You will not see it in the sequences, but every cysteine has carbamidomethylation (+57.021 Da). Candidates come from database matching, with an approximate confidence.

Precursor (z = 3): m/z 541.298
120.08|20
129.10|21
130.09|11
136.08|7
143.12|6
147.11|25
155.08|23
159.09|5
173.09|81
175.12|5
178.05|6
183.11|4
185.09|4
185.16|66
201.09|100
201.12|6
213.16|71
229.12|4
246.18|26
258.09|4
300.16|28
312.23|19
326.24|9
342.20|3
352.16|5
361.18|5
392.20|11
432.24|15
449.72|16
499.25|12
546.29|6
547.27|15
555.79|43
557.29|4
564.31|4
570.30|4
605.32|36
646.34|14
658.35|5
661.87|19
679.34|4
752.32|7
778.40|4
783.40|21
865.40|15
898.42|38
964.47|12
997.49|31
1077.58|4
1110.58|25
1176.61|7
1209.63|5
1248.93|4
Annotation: 201.09 (b2), 173.09 (a2), 213.16 (int. VL), 185.16 (int. VL-28), 555.79 (y10^2), 898.42 (y8), 605.32 (y11^2), 997.49 (y9), 300.16 (b3), 246.18 (y2), 1110.58 (y10), 147.11 (y1), 783.40 (y7), 129.10 (y1-18), 312.23 (int. VLV), 661.87 (y12^2), 449.72 (y8^2), 547.27 (y5), 432.24 (y4), 646.34 (y6), 499.25 (y9^2), 392.20 (y7^2), 130.09 (y1-17), 326.24 (int. LVL), 201.12 (int. EV-28), 352.16 (int. VDH), 229.12 (int. EV), 342.20 (int. EVL)
Top candidate: AEVLVLVDHVDGEVK (confident, 99%)
Chemical formula: C72H120N18O24 | Calculated monoisotopic mass: 1620.8723 Da | Bonds covered: 12 of 14 | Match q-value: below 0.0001 | Organism: Amycolatopsis mediterranei | Observed mass: 1620.872 Da | Residues whose order the peaks leave open: A1-E2, G12-E13

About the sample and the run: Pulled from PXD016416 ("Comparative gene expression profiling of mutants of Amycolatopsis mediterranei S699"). Source species: Amycolatopsis mediterranei S699. Sample details: material: cells. Digestion was done with trypsin. Note that the instrument was Q Exactive.